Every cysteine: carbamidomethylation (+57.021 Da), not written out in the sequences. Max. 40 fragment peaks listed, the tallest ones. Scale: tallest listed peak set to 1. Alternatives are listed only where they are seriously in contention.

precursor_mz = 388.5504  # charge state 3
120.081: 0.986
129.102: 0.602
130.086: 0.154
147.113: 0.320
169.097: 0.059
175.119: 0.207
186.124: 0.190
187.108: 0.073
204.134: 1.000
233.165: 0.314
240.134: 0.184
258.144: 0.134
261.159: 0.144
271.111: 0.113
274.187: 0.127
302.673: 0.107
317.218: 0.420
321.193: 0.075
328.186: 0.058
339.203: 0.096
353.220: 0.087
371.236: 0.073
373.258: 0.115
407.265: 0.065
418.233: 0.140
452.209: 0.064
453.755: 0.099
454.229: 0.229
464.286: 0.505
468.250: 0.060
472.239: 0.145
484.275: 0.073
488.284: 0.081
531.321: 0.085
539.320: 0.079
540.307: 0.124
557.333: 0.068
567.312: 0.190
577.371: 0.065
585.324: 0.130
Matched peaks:
y1	175.119
b3-H2O	240.134
b3	258.144
y2	274.187
y3	373.258
y7^2	418.233
y8^2	453.755
b6	539.320
Best candidate: TGVAPIIDVVR + an aluminium ion in place of three protons (+23.958 Da) (site open) (confidence 40%)
Measured neutral mass: 1162.629 Da

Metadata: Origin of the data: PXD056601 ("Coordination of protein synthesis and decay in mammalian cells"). Sample organism: Mus musculus. The enzyme used for digestion was trypsin. Spectra from Orbitrap Exploris 480, fragmentation method HCD.